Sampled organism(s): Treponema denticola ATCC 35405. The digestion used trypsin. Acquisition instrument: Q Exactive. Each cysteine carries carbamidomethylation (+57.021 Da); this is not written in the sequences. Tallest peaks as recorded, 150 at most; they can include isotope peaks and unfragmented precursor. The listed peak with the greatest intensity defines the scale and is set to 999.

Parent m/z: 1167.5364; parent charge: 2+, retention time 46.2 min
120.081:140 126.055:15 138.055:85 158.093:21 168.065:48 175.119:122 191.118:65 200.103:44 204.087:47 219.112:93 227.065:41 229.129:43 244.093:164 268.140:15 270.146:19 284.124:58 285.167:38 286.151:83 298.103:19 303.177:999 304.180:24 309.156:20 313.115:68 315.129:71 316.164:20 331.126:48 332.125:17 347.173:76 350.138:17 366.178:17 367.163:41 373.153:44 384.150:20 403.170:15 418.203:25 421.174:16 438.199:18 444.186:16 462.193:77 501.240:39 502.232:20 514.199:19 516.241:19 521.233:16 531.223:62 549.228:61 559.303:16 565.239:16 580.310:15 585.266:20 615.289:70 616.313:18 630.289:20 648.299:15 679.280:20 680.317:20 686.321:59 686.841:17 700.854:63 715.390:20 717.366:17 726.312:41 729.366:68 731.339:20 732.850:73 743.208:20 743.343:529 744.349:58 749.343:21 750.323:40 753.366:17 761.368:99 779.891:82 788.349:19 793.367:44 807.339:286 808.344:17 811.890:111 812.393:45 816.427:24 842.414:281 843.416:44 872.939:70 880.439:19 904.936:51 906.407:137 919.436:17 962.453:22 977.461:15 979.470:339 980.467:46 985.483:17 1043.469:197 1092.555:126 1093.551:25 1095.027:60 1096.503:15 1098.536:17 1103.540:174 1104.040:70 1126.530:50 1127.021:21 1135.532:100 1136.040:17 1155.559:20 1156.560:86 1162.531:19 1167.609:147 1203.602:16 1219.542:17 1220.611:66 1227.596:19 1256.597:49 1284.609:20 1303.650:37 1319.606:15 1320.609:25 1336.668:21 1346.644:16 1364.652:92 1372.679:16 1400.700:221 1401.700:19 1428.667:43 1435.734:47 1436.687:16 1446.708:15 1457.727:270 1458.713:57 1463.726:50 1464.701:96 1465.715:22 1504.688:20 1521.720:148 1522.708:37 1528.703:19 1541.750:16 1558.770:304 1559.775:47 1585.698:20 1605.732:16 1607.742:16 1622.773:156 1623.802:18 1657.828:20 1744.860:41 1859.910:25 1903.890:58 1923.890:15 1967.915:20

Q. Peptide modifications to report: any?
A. Yes. Mods: oxidation on M10 and oxidation on M18.

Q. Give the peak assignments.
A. 303.177 [y_2+] | 743.343 [y_7-CH4SO+] | 979.470 [y_9-CH4SO+] | 807.339 [y_7+] | 842.414 [y_8-CH4SO+] | 1043.469 [y_9+] | 1622.773 [y_15-CH4SO+] | 1521.720 [y_14-CH4SO+] | 120.081 [F immonium] | 906.407 [y_8+] | 1092.555 [y_10-CH4SO+] | 175.119 [y_1+] | 1135.532 [parent-CH4SO++] | 761.368 [y_14-CH4SO++] | 1464.701 [y_13-CH4SO+] | 219.112 [b_2+] | 1364.652 [b_13-CH4SO+] | 1156.560 [y_10+] | 286.151 [y_2-NH3+] | 462.193 [b_4+] | 347.173 [b_3+] | 315.129 [internal-AQD] | 313.115 [internal-QDS-H2O] | 1220.611 [y_11-CH4SO+] | 191.118 [a_2+] | 531.223 [b_5-H2O+] | 549.228 [b_5+] | 686.321 [y_6-CH4SO+] | 744.349 [y_7-CH4SO+ iso1] | 1463.726 [b_14-CH4SO+] | 331.126 [internal-QDS] | 980.467 [y_9-CH4SO+ iso1] | 793.367 [y_14++] | 373.153 [internal-PM(ox)Q] | 843.416 [y_8-CH4SO+ iso1] | 1428.667 [b_13+] | 750.323 [y_6+] | 501.240 [y_4-CH4SO+] | 285.167 [y_2-H2O+] | 1093.551 [y_10-CH4SO+ iso1] | 418.203 [y_3+] | 304.180 [y_2+ iso1] | 1465.715 [y_13-CH4SO+ iso1] | 749.343 [b_7+] | 158.093 [y_1-NH3+] | 731.339 [b_7-H2O+] | 679.280 [y_5+] | 630.289 [b_6-H2O+] | 1284.609 [y_11+] | 1585.698 [y_14+] | 1528.703 [y_13+] | 788.349 [b_8-H2O+] | 1227.596 [b_12-CH4SO+] | 808.344 [y_7+ iso1] | 1136.040 [parent-CH4SO++ iso1] | 444.186 [b_4-H2O+] | 565.239 [y_4+] | 521.233 [a_5+] | 648.299 [b_6+] | 1923.890 [y_18-CH4SO+]

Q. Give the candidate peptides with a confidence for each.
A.
- FAQDSVTGPM(ox)QLHVGANM(ox)DQR: 99%

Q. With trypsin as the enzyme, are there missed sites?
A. It has none.

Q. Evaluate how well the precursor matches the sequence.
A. Error +2.3 ppm vs. calculated m/z 1167.5337.